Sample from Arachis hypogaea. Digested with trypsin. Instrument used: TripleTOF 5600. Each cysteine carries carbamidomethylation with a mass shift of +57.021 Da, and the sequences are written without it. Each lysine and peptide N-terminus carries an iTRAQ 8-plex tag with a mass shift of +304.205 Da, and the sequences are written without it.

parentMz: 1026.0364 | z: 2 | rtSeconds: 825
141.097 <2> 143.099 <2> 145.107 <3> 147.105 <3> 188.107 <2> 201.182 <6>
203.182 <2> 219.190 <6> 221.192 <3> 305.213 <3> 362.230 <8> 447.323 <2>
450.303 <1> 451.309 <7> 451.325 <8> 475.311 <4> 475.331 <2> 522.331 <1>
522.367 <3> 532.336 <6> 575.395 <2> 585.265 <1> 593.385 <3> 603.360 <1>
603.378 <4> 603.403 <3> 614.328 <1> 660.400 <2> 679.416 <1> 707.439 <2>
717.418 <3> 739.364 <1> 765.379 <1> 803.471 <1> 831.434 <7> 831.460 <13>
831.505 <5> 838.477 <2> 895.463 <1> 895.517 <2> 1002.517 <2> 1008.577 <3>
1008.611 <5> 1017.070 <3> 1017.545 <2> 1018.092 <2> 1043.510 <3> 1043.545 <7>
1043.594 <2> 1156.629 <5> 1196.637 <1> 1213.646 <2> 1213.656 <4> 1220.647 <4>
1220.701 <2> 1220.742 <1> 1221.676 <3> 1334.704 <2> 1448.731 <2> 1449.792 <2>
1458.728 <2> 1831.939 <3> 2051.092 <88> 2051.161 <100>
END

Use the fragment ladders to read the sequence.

The precursor appears at m/z 1026.0364 with charge 2+; its neutral mass is 2050.058 Da.

The y ions, taken from the C-terminus, build up from water plus a proton (19.018):
y1 451.325: +432.307 = K(+304.21)
y3 593.385: +142.060 = perhaps A + A
y4 707.439: +114.054 = N
y5 838.477: +131.038 = M
y7 1008.577: +170.100 = a gap consistent with A + V, or G + L/I
y9 1220.647: +212.070 = a gap consistent with D + P
y10 1334.704: +114.057 = N
y ion 1448.731: +114.027 = perhaps N, or G + G
Spacing between the final y ion and MH+: 602.33 = a gap of unknown composition

b series, N-terminal residue first, counted from a proton (1.007):
b1 362.230: +361.223 = G with the terminal +304.21
b2 475.311: +113.081 = L/I
b3 532.336: +57.025 = G
b4 603.378: +71.042 = A
b5 660.400: +57.022 = G
b6 717.418: +57.018 = G
b7 831.460: +114.042 = N
b9 1043.545: +212.085 = a gap consistent with D + P
b10 1156.629: +113.084 = L/I
b11 1213.646: +57.017 = G
b13 1458.728: +245.082 = a gap consistent with M + N
What is left from the last b ion to MH+ less water: 574.33 = a gap of unknown composition

Putting the steps together: GLGAGGN[212.085]LGMN[142.060]K. This is not a full sequence. L stands for leucine or isoleucine, which have the same mass.

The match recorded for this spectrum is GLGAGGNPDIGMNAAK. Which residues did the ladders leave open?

PD weighs 212.080, for the gap of 212.085.
AA weighs 142.074, for the gap of 142.060.
Calculated mass 2050.109 Da; observed 2050.058 Da.

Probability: 99%
Peak labels:
451.325	y1
593.385	y3
707.439	y4
838.477	y5
1008.577	y7
1220.647	y9
1334.704	y10
1448.731	y12
362.230	b1
475.311	b2
532.336	b3
603.378	b4
660.400	b5
717.418	b6
831.460	b7
1043.545	b9
1156.629	b10
1213.646	b11
1458.728	b13
1196.637	b11-NH3
447.323	a2
803.471	a7
1017.070	precursor-H2O++
1017.545	precursor-NH3++
305.213	tag ion